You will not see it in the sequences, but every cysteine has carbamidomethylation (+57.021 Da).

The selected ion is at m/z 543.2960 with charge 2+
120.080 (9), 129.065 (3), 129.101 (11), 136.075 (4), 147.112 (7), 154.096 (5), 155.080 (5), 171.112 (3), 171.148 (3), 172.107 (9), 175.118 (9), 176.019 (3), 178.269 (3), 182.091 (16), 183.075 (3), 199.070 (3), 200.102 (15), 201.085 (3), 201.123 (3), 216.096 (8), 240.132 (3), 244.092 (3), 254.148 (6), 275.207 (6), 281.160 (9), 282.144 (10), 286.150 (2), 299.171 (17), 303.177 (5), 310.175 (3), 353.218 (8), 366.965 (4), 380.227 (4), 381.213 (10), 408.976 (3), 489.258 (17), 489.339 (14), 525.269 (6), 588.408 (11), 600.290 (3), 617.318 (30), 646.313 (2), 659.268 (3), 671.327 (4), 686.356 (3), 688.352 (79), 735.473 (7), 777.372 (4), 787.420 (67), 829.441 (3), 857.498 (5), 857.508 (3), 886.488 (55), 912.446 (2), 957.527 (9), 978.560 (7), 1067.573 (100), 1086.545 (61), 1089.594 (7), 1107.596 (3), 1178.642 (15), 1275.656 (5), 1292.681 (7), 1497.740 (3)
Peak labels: 175.118 [y1]; 303.177 [y2]; 489.258 [y3]; 617.318 [y4]; 688.352 [y5]; 787.420 [y6]; 886.488 [y7]; 957.527 [y8]; 200.102 [b2]; 299.171 [b3]; 286.150 [y2-NH3]; 600.290 [y4-NH3]; 671.327 [y5-NH3]; 182.091 [b2-H2O]; 183.075 [b2-NH3]; 281.160 [b3-H2O]; 282.144 [b3-NH3]; 380.227 [b4-H2O]; 381.213 [b4-NH3]; 172.107 [a2]; 171.112 [internal AV]
Possible peptides:
#1 QAVVAQWQR, 99%
Calculated mass: 1084.5778 Da
Precursor error: -0.3 ppm
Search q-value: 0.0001
Organism: Mus musculus
Precursor neutral mass: 1084.577 Da
Residues the ladder does not order: none

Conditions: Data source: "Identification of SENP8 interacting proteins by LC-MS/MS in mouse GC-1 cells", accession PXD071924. Sample: Mus musculus. Proteins were subjected to digestion with trypsin. The experiment used Orbitrap Fusion Lumos as its mass spectrometer. Where isotope peaks gave a fragment's charge, it was converted to its singly charged m/z.